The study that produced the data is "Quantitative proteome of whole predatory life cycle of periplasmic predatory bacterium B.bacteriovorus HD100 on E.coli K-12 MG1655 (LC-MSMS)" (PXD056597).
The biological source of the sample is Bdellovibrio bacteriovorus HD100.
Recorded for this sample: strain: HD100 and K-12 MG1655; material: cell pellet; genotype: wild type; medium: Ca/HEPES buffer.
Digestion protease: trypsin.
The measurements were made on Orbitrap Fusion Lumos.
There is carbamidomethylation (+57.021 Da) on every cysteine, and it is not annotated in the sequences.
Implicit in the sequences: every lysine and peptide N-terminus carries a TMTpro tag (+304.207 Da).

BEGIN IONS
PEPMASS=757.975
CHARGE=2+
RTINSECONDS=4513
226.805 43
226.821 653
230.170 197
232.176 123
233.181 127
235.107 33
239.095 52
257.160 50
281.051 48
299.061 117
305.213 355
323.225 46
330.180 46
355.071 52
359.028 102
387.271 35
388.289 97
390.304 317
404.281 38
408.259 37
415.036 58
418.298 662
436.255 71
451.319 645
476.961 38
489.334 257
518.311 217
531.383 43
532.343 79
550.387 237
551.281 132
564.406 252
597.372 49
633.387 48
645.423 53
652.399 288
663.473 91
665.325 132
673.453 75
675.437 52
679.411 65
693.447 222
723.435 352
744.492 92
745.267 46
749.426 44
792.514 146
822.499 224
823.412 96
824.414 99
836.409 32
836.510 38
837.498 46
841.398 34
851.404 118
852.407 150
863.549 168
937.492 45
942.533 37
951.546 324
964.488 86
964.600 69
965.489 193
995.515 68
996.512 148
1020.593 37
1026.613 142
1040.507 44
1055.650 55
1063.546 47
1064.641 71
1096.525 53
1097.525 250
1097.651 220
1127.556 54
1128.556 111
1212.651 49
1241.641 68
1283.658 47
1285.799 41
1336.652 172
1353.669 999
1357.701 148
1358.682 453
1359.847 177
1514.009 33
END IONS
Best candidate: IAYAVELK
Probability correct: 0.99
Could also be: none
Calculated monoisotopic mass: 1513.9365 Da; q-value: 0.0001; Taxon: Bdellovibrio bacteriovorus; Observed mass: 1513.935 Da; Stretches of unproven order: none
Peak identities: b1 = 418.298; y1 = 451.319; tag ion = 305.213; b4 = 723.435; b6 = 951.546; a1 = 390.304; b3 = 652.399; b2 = 489.334; y2 = 564.406; b5 = 822.499; y3 = 693.447; y7 = 1097.651; y5 = 863.549; y4 = 792.514; y6 = 1026.613; y3-H2O = 675.437
Further peaks fit a co-eluting peptide: MDNWIVK [z=2] - y2 = 550.387; b2 = 551.281; y3 = 663.473; b3 = 665.325; b4 = 851.404; b5 = 964.488